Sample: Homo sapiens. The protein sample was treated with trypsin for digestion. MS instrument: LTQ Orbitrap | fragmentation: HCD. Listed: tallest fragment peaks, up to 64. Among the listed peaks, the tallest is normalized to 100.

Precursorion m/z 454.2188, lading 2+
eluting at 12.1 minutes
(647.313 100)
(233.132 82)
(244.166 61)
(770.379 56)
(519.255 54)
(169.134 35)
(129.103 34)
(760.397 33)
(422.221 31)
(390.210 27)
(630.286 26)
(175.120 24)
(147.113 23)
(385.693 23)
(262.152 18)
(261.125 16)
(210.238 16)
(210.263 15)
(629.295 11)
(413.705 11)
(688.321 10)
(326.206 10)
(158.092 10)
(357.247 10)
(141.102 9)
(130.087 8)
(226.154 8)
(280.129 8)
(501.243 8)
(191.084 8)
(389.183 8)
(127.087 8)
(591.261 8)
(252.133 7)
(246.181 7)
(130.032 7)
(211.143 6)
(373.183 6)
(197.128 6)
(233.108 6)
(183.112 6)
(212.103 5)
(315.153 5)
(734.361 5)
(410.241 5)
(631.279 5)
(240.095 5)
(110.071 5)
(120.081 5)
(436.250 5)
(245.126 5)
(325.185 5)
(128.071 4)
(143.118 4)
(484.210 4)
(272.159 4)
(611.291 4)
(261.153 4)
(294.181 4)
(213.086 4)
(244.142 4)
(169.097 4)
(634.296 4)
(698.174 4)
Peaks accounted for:
ion	m/z
y1-NH3	158.09
y1	175.12
b2-CH4SO	197.13
a2	233.13
b2	261.13
y5-H2O++	315.15
b3-CH4SO	325.19
y3-NH3	373.18
b3	389.18
y3	390.21
precursor-CH4SO++	422.22
y4-H2O	501.24
y4	519.26
y5-H2O	629.30
y5-NH3	630.29
y5	647.31
y6	760.40
Proposed sequence: M(ox)LQENTR 99%
Matched intensity: 47% | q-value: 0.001 | Protein: Transcription initiation factor TFIID subunit 1 (TAF1, P21675) | Location: 1785-1791 | Neutral mass: 906.423 Da | Residues the ladder does not order: N5-T6